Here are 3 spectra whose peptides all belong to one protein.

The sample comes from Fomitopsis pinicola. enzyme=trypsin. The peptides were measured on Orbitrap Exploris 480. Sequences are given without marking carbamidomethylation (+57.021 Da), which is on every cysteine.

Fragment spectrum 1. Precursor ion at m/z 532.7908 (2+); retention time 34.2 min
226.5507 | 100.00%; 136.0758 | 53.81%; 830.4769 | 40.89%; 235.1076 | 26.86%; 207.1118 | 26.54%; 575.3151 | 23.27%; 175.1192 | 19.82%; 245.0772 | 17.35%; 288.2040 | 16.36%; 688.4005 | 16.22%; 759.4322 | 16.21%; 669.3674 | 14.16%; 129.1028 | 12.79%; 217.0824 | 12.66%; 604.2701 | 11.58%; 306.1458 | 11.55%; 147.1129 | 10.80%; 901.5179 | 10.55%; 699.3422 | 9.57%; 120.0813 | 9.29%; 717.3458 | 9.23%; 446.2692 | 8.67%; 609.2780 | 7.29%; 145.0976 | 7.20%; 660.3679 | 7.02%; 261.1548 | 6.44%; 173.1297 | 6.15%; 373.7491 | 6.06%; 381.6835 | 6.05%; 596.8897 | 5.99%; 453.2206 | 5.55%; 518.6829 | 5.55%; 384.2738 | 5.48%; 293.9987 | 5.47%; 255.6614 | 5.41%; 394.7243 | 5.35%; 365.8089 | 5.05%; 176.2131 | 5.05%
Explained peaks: 136.08 imm(Y), 830.48 y8, 235.11 b2, 207.11 a2, 575.32 y5, 175.12 y1, 688.40 y6, 759.43 y7, 306.15 b3, 901.52 y9, 446.27 y4
Ranked matches:
1) YAAAIETAVR (almost certain, 99%)

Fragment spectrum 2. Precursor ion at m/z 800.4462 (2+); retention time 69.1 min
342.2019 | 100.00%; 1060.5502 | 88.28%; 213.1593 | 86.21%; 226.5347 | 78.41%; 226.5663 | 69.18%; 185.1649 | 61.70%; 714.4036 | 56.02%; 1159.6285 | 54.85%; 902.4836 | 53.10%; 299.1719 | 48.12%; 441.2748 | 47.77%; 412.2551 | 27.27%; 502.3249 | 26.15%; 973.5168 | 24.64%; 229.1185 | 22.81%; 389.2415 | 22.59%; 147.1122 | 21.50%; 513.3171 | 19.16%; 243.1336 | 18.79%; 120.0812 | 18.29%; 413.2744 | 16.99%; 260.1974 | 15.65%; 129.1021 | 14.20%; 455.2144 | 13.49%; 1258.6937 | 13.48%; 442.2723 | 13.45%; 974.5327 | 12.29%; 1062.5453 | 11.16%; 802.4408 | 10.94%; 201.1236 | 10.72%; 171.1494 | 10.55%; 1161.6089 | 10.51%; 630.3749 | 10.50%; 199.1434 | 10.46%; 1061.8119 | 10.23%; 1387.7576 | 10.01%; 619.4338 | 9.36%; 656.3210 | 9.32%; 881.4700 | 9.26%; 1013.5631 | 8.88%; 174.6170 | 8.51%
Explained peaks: 342.20 b3, 1060.55 y10, 213.16 b2, 185.16 a2, 714.40 y6, 1159.63 y11, 902.48 y8, 441.27 b4, 502.32 y4, 973.52 y9, 229.12 EV internal, 389.24 y3, 147.11 y1, 243.13 LE internal, 413.27 a4, 260.20 y2, 129.10 y1-H2O, 455.21 PDIE internal, 1258.69 y12, 201.12 EV-CO internal, 171.15 VV-CO internal, 199.14 VV internal, 1387.76 y13
Ranked matches:
1) VLEVVSATSPDIELK (almost certain, 99%)

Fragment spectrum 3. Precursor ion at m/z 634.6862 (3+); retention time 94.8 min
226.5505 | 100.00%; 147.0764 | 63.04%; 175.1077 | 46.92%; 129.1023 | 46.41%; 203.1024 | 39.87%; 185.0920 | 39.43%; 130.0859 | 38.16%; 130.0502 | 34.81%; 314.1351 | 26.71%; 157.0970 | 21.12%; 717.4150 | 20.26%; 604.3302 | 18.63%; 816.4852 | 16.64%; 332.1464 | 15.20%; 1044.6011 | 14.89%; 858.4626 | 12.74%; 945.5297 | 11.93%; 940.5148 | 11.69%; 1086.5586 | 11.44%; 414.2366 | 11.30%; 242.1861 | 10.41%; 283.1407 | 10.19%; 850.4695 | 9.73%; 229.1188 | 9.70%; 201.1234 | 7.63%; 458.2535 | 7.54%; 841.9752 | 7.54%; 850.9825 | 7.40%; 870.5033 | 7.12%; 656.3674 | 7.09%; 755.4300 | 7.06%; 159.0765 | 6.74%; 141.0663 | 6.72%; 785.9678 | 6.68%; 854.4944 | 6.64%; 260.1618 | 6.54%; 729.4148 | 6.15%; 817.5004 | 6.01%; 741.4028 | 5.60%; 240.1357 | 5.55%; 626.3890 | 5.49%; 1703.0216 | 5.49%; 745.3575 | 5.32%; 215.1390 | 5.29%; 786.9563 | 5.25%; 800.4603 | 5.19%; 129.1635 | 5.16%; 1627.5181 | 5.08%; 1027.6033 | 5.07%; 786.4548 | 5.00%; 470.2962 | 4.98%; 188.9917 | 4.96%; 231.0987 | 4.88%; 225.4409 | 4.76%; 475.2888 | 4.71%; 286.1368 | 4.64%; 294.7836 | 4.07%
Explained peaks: 147.08 y1, 175.11 a2, 203.10 b2, 185.09 b2-H2O, 130.05 y1-NH3, 314.14 b3-H2O, 717.42 y6, 604.33 y5, 816.49 y7, 332.15 b3, 1044.60 y9, 858.46 b8, 945.53 y8, 940.51 b9-NH3, 1086.56 b10, 414.24 IGDK internal, 242.19 KI internal, 850.47 y15 2+, 229.12 VE internal, 201.12 SL internal, 841.98 y15-NH3 2+, 785.97 y14 2+, 260.16 y2, 729.41 y13 2+, 470.30 KIVE internal, 231.10 TE internal
Ranked matches:
1) TTEIGDKIVEVLKESLQ (almost certain, 99%)

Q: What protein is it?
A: 3-isopropylmalate dehydrogenase (FOMPIDRAFT_1025558, S8FBQ9, Fomitopsis schrenkii).

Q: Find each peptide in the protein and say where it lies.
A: VLEVVSATSPDIELK (27-41), YAAAIETAVR (335-344), TTEIGDKIVEVLKESLQ (368-384).

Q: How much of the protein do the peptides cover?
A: 11%, that is 42 of 384 residues.